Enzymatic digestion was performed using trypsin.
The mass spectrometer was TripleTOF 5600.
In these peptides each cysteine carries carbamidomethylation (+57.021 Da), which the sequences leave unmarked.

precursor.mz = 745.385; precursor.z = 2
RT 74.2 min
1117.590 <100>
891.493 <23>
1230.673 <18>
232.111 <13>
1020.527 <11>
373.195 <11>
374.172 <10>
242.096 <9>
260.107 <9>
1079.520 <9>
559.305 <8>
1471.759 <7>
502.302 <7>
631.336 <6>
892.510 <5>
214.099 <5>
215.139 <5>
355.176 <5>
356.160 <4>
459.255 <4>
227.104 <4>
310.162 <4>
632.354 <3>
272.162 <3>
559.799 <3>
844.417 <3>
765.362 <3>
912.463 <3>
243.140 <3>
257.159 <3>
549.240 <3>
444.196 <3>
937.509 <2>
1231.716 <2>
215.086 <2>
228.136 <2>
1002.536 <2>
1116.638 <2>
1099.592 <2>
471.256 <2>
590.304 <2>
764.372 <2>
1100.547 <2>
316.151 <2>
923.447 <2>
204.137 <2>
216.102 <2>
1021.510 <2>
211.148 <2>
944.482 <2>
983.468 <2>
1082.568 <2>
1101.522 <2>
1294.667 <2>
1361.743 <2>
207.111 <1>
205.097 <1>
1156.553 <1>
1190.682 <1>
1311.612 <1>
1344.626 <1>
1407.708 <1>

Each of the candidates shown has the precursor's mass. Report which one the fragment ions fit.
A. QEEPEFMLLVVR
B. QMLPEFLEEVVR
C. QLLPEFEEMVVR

Candidate B. b and y ions that find a matching peak: 0 for A, 9 for B and 0 for C.

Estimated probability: 99%
Peak identities: int PE at 227.104; a2 at 232.111; b2-H2O at 242.096; y2-NH3 at 257.159; b2 at 260.107; b3-H2O at 355.176; b3-NH3 at 356.160; b3 at 373.195; int PEF at 374.172; y4 at 502.302; y9^2 at 559.305; y5 at 631.336; y7 at 891.493; y8-H2O at 1002.536; y8 at 1020.527; y9-H2O at 1099.592; y9-NH3 at 1100.547; y9 at 1117.590; y10 at 1230.673